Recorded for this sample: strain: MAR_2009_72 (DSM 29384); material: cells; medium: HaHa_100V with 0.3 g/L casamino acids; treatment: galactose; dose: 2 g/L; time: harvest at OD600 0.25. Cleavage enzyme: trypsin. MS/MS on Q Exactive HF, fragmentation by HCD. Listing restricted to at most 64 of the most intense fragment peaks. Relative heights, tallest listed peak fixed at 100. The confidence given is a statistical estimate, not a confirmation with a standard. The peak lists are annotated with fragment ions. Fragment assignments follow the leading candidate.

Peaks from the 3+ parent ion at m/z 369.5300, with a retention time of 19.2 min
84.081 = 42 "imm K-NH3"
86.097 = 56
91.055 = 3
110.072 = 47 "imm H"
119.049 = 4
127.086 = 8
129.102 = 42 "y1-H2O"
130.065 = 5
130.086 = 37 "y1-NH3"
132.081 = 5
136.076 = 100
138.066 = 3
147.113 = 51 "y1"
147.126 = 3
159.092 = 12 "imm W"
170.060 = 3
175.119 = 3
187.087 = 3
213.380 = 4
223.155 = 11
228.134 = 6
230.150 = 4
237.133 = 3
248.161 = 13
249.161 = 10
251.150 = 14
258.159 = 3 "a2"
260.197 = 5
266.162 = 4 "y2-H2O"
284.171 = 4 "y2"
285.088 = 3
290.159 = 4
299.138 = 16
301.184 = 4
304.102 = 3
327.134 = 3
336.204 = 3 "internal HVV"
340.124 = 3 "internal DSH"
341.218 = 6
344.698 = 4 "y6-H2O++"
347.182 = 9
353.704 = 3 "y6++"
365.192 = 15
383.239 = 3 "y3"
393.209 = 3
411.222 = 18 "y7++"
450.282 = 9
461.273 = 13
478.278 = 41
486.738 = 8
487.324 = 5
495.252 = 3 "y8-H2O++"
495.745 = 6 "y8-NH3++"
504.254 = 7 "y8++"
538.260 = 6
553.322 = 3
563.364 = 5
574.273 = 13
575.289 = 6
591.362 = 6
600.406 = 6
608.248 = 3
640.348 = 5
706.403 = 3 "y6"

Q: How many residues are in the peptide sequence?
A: 9 residues.

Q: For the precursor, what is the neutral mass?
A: A neutral mass of 1105.568 Da follows from (m/z − 1.00728) × 3.

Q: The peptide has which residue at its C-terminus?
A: Lysine, i.e. K.

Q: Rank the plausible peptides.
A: VWDSHVVHK [99%]

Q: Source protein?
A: 3-isopropylmalate dehydratase large subunit (leuC, A0A1H4R443, Maribacter dokdonensis), residues 11 to 19 (other genes whose proteins hold it: 1).

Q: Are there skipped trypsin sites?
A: Count: 0.